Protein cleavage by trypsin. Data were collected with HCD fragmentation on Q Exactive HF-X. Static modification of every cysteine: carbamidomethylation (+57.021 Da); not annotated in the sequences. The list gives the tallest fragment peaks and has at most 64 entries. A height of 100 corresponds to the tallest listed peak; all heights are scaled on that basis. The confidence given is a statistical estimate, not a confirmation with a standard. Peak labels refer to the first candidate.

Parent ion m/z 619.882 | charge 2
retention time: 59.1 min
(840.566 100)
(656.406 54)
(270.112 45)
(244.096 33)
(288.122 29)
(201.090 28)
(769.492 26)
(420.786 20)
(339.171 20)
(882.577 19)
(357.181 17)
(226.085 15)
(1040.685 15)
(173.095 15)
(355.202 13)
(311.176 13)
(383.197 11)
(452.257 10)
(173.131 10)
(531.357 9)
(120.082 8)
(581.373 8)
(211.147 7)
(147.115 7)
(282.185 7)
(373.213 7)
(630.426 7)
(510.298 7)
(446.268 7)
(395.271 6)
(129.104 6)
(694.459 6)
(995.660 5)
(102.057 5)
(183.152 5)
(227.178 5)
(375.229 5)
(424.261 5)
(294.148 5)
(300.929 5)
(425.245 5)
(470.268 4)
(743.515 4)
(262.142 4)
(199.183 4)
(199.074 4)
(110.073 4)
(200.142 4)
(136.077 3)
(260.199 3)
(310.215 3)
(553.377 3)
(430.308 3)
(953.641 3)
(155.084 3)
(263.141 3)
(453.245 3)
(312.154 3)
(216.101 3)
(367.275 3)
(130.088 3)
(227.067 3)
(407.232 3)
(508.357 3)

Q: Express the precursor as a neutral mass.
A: It comes to 1237.749 Da, via (m/z − 1.00728) × 2.

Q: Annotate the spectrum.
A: 102.06: a1 | 129.10: y1-H2O | 130.09: y1-NH3 | 147.12: y1 | 216.10: a2 | 226.09: b2-H2O | 227.07: b2-NH3 | 244.10: b2 | 262.14: y2 | 282.19: PLA internal | 339.17: b3-H2O | 357.18: b3 | 375.23: y3 | 395.27: LPLA internal | 446.27: y4 | 452.26: b4-H2O | 470.27: b4 | 510.30: PLALD internal | 656.41: y6 | 769.49: y7 | 882.58: y8 | 995.66: y9

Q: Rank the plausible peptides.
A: ENILLPLALDK
Estimated confidence: 99%